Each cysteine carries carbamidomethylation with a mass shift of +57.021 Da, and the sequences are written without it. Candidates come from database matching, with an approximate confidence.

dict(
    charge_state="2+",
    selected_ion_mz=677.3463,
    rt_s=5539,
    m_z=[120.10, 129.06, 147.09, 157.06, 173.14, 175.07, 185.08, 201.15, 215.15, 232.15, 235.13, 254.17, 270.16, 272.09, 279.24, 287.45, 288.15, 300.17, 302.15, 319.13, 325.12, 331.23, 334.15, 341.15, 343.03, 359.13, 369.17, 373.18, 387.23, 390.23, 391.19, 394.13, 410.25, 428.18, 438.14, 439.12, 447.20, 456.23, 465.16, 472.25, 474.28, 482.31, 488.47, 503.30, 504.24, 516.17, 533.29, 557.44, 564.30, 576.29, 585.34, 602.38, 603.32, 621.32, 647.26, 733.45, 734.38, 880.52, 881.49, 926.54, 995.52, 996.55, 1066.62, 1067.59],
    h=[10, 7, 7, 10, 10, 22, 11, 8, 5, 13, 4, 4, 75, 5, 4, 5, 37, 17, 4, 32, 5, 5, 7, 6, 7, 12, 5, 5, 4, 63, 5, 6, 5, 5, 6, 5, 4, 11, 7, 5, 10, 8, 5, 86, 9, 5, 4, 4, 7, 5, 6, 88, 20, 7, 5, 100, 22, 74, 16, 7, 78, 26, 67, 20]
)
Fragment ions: 733.45 is y7; 602.38 is y6; 503.30 is y5; 995.52 is y9; 270.16 is b3-H2O; 880.52 is y8; 1066.62 is y10; 390.23 is y4; 288.15 is b3; 319.13 is y3; 996.55 is y9 13C; 175.07 is b2 or y1; 1067.59 is y10 13C; 881.49 is y8 13C; 232.15 is y2; 359.13 is b4; 456.23 is b5-H2O; 120.10 is F immonium; 474.28 is b5; 157.06 is b2-H2O; 504.24 is y5 13C; 147.09 is a2; 621.32 is b6; 585.34 is y6-NH3; 341.15 is b4-H2O; 391.19 is y4 13C; 331.23 is a4; 215.15 is y2-NH3; 373.18 is y4-NH3
Candidate sequences: {"SSIADFMVIASGR": "99%"}
Theoretical neutral mass: 1352.6758 Da; Precursor error: +1.6 ppm; Share of listed intensity explained: 79%; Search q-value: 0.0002; Stretches of unproven order: S1-I3, G12-R13

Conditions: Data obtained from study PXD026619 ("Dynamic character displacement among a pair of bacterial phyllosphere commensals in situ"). Organisms in this study: Rhizobium sp. Leaf68 and Sphingomonas sp. Leaf257. Proteins were cut into peptides with trypsin. These are HCD spectra acquired on Orbitrap Fusion. Expect fragment mass errors of up to 0.5 m/z.